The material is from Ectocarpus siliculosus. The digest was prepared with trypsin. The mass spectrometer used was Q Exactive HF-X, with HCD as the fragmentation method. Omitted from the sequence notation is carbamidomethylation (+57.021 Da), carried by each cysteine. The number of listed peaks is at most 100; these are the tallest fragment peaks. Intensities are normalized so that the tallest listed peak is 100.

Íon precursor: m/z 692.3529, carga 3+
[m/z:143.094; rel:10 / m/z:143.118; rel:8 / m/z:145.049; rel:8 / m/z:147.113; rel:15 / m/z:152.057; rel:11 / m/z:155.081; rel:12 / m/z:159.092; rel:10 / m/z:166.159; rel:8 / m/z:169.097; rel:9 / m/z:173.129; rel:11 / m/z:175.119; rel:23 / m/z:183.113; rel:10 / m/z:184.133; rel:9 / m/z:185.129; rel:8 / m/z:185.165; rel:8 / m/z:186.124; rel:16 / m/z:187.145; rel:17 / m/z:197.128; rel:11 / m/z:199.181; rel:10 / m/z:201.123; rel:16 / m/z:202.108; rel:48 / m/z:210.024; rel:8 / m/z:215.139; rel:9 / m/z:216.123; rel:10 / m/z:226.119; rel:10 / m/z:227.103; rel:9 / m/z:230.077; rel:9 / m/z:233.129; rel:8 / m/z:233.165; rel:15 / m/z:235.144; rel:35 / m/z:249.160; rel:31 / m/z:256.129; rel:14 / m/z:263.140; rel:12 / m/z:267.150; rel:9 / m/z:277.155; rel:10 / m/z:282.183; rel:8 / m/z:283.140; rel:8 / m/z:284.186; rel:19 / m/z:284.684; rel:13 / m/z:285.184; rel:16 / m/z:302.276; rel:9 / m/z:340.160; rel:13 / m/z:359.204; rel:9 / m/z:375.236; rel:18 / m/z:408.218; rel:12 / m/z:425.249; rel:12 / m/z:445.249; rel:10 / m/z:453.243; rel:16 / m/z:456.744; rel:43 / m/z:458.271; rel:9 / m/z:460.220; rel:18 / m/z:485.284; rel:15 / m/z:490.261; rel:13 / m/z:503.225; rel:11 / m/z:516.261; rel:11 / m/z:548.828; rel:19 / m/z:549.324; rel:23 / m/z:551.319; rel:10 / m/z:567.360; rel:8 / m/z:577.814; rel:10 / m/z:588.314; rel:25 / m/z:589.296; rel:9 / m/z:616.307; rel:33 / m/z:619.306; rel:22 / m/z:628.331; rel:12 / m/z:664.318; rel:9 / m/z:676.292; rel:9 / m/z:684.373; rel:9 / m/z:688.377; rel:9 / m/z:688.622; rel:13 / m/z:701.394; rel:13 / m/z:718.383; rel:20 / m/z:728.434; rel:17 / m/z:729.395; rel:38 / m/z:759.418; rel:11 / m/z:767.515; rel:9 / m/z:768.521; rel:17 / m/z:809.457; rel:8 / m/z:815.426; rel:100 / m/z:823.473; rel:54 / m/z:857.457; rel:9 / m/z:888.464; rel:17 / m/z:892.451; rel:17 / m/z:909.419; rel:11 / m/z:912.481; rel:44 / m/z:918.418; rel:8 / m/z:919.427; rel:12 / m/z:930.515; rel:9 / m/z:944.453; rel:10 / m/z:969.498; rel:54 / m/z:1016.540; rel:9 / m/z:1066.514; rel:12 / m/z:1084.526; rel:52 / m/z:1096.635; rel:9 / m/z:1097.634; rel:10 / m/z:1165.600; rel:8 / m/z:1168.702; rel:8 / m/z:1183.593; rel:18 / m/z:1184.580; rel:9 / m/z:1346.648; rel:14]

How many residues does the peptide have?
It contains 20 residues.

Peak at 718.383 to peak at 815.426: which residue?
gap=97.043; residue=proline (P); residue mass=97.053

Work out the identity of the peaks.
y1 +R at 175.119, y3 +LS at 375.236, y4 +D at 490.261, y5 +E at 619.306, y6 +V at 718.383, y7 +P at 815.426, y7++ at 408.218, y8 +P at 912.481, y8++ at 456.744, y9 +G at 969.498, y10 +D at 1084.526, y11 +V at 1183.593, y12 +Y at 1346.648, b2 +LY at 277.155, b7 at 616.307, b8 +I at 729.395, b9 +Y at 892.451, y10-H2O at 1066.514, y11-H2O at 1165.600, a2 at 249.160, a7 at 588.314, a8 at 701.394, int. GPA at 226.119, int. PAI at 282.183, int. GGPA at 283.140

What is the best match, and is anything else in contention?
LYGGGPAIYVDGPPVEDLSR
Posterior probability: 99%

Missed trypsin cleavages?
No, none.

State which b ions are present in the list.
b2, b7, b8 and b9.